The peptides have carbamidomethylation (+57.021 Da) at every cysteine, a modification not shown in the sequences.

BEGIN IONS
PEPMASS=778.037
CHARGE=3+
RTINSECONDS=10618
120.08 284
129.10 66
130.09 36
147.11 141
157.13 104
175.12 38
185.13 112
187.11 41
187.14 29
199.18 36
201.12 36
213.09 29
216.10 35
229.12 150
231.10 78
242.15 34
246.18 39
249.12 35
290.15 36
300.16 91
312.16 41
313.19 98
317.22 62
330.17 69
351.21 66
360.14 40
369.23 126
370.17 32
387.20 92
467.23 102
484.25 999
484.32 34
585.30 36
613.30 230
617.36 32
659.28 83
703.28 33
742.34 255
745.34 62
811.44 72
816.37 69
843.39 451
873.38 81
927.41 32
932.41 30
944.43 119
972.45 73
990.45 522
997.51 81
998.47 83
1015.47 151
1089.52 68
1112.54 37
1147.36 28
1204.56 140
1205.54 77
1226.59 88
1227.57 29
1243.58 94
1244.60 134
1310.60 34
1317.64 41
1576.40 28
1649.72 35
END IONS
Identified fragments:
290.15 → y2 +RD
387.20 → y3 +P
484.25 → y4 +P
613.30 → y5 +E
742.34 → y6 +E
843.39 → y7 +T
990.45 → y8 +F
1089.52 → y9 +V
1204.56 → y10 +D
1317.64 → y11 +L
185.13 → b2 +AL
313.19 → b3 +Q
585.30 → b6 +SGQ
816.37 → b8 +CA
873.38 → b9 +G
944.43 → b10 +A
1015.47 → b11 +A
1243.58 → b13 +LD
370.17 → y3-NH3
467.23 → y4-NH3
972.45 → y8-H2O
927.41 → b10-NH3
157.13 → a2
201.12 → internal LD-CO
213.09 → internal TE-H2O
216.10 → internal QS
229.12 → internal LD
231.10 → internal TE
242.15 → internal LQ
249.12 → internal FT
300.16 → internal ALD
351.21 → internal PPR
360.14 → internal TEE
120.08 → immonium F
Call: ALQSGQCAGAALDVFTEEPPRD [confident, 99%]
PTMs: only the fixed ones
Elemental formula: C98H154N28O36S
Intensity explained: 74%
Backbone bonds with an ion: 16 of 21
Source protein: D-3-phosphoglycerate dehydrogenase (PHGDH, O43175)
Observed mass: 2331.089 Da
Residues the ladder does not order: A1-L2, S4-Q6, C7-A8, R21-D22

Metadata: Sample source (organism): Homo sapiens. Experimental condition: strain: HEK293T; material: cells; method: Q Exactive, data-dependent MS/MS. Peptide fragmentation: HCD.